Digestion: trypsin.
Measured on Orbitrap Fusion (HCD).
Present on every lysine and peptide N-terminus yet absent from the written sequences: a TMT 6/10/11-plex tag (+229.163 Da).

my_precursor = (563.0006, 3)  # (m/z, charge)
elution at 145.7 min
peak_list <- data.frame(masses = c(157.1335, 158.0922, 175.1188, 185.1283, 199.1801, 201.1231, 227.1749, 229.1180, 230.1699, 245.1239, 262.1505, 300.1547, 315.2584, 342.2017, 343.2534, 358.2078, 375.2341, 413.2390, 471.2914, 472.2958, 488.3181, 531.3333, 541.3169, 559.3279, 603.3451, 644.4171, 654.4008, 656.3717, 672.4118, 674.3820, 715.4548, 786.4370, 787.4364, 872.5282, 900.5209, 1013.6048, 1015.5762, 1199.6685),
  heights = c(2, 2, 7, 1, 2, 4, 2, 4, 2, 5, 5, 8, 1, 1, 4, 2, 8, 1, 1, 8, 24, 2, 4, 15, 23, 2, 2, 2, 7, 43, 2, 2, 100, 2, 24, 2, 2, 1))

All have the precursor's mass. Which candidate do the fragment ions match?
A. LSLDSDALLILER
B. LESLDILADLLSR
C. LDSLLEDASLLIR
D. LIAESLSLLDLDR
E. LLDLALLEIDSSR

Option B. b and y ions with a match: 2 for A, 15 for B, 3 for C, 2 for D and 3 for E.

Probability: 0.99
Fragment annotation:
157.13 int LA-28
158.09 y1-17
175.12 y1
185.13 int LA
199.18 int IL-28
201.12 int SL
227.17 int IL
229.12 int LD
230.17 cleaved tag
245.12 y2-17
262.15 y2
300.15 int LAD
315.26 a1
342.20 int LDI
343.25 b1
358.21 y3-17
375.23 y3
413.24 int DILA
471.29 y4-17
472.30 b2
488.32 y4
531.33 a3
541.32 b3-18
559.33 b3
603.35 y5
644.42 a4
654.40 b4-18
656.37 y6-18
672.41 b4
674.38 y6
787.44 b5
872.53 a6
900.52 b6
1013.60 b7
1015.58 y9
1199.67 b9